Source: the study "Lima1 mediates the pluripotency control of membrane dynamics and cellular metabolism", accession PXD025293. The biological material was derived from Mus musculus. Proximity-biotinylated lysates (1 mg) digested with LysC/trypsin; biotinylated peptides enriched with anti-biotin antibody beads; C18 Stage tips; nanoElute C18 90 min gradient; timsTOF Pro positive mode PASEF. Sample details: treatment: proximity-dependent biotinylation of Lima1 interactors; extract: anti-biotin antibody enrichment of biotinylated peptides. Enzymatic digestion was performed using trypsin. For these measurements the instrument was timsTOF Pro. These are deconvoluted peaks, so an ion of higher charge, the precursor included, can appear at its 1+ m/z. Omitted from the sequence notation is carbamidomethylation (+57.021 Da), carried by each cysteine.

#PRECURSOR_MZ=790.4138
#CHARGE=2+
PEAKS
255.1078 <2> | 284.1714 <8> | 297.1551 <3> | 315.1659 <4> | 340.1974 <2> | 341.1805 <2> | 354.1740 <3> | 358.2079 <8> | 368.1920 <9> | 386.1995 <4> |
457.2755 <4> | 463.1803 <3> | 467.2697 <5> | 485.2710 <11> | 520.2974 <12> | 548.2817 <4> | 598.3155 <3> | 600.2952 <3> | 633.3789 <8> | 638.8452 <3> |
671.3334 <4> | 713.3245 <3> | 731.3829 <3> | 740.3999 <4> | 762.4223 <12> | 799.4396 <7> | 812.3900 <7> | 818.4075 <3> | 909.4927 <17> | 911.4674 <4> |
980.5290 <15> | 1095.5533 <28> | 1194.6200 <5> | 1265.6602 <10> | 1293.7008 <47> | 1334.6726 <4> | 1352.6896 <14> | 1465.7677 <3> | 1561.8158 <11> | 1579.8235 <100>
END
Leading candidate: GGLSAVDAFEIHVHK (0.99)
Elemental formula: C71H110N20O21; Calculated monoisotopic mass: 1578.8154 Da; Bonds covered: 11 of 14
Fragment assignments:
mz,ion
284.17,y2
297.16,b4-18
315.17,b4
358.21,a5
368.19,b5-18
386.20,b5
457.28,a6
463.18,DAFE internal
485.27,b6
520.30,y4
548.28,y9^2
600.30,b7
633.38,y5
671.33,b8
762.42,y6
818.41,b9
909.49,y7
980.53,y8
1095.55,y9
1194.62,y10
1265.66,y11
1334.67,y12-18
1352.69,y12
1465.77,y13
1579.82,prec